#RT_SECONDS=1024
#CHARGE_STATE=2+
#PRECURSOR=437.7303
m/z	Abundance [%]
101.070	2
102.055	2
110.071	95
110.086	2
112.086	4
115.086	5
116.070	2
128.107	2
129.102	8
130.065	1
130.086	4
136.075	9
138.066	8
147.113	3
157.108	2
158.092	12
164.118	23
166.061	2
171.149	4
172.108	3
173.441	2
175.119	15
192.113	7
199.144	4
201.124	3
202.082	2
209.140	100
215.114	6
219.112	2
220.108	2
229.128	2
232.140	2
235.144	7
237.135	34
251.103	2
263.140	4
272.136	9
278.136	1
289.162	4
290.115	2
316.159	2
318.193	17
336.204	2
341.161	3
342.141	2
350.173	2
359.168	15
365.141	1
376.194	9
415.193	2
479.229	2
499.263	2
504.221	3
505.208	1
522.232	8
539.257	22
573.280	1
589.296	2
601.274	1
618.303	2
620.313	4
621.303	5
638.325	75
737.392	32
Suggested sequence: HVVYSGGR, firm, 99%
Molecular formula: C38H59N13O11
Precursor mass error: +0.4 ppm
Share of listed intensity explained: 82%
Organism: Mus musculus
Residues whose order the peaks leave open: none
Ions assigned: 110.07 = imm. H; 112.09 = imm. R-NH3; 136.08 = imm. Y; 157.11 = y1-H2O; 158.09 = y1-NH3; 171.15 = int. VV-CO; 175.12 = y1; 199.14 = int. VV; 202.08 = int. SGG; 209.14 = a2; 215.11 = y2-NH3; 232.14 = y2; 235.14 = int. VY-CO; 237.14 = b2; 251.10 = int. YS; 263.14 = int. VY; 272.14 = y3-NH3; 289.16 = y3; 318.19 = b3-H2O; 336.20 = b3; 350.17 = int. VYS; 359.17 = y4-NH3; 376.19 = y4; 499.26 = b4; 522.23 = y5-NH3; 539.26 = y5; 620.31 = y6-H2O; 621.30 = y6-NH3; 638.33 = y6; 737.39 = y7

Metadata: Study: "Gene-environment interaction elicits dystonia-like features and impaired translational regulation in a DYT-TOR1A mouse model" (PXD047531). Sample source (organism): Mus musculus. Tissue lysed in RIPA buffer, acetone precipitated, reduced and alkylated, separated by SDS-PAGE, each lane cut into 15 slices and digested in-gel with trypsin; nanoLC-MS/MS on Orbitrap Fusion, 30 min C18 gradient, HCD, data-dependent label-free acquisition. Conditions of this sample: material: cerebral cortex; treatment: naive (no nerve injury); fraction: 5. Protease for the digest: trypsin. Setup: Orbitrap Fusion, HCD.